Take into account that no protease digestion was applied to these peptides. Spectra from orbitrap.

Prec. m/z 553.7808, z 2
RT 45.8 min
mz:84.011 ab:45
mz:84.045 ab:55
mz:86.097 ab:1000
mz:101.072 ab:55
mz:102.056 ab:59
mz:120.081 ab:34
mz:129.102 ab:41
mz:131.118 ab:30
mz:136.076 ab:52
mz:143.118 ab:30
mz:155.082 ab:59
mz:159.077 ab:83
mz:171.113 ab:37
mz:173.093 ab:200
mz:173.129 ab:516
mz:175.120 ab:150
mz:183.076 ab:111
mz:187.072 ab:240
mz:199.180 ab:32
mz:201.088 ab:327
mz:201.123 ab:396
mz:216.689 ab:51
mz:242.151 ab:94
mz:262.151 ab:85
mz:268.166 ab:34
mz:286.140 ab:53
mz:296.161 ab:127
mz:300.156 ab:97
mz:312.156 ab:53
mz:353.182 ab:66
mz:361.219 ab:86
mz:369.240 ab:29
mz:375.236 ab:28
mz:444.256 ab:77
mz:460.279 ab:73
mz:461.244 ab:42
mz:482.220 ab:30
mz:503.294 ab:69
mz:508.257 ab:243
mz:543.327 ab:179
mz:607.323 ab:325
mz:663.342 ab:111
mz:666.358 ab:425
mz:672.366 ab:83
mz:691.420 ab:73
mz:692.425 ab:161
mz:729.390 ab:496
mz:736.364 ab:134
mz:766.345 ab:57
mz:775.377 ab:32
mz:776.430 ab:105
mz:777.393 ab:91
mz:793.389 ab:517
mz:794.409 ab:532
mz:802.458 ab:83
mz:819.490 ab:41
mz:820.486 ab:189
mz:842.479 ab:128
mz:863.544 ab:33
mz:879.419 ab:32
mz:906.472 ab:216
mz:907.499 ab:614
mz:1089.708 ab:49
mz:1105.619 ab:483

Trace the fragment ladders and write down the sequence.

The precursor sits at m/z 553.7808 with charge 2+, so the neutral mass is 1105.547 Da.

y series read C-terminus first; origin at water plus a proton (19.018):
y1 175.120: +156.102 = R
y2 262.151: +87.031 = S
y3 361.219: +99.068 = V
y4 508.257: +147.038 = M(+15.99)
y5 607.323: +99.066 = V
y6 736.364: +129.041 = E
y7 793.389: +57.025 = G
y8 906.472: +113.083 = L/I
Last y ion to MH+: 200.08 = a gap that could be A + E

These singly charged ions give only part of the sequence: [gap 200.08]LGEVM[Oxidation]VSR. L = Leu or Ile.

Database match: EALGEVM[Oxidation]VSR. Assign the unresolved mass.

200.08 = EA (calculated 200.080)
Its calculated mass is 1105.544 Da, and the precursor gives 1105.547.

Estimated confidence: 99%
What each peak is:
ion	m/z
E-H2O immonium	84.045
L/I immonium	86.097
a1	102.056
a2	173.093
y1	175.120
b2-H2O	183.076
b2	201.088
int(ALG)	242.151
y2	262.151
int(GEV)	286.140
b3-H2O	296.161
int(LGE)	300.156
b4-H2O	353.182
y3	361.219
y4-CH4SO	444.256
b5-H2O	482.220
y4	508.257
y5-CH4SO	543.327
y5	607.323
y6-CH4SO	672.366
y7-CH4SO	729.390
y6	736.364
y7-H2O	775.377
y7	793.389
y8-CH4SO	842.479
y8	906.472
Likely co-fragmented peptide: TVIQYQTVR (2+, m/z 554.31): b2 201.123, y3 375.236, y4 503.294, y5 666.358, y7 907.499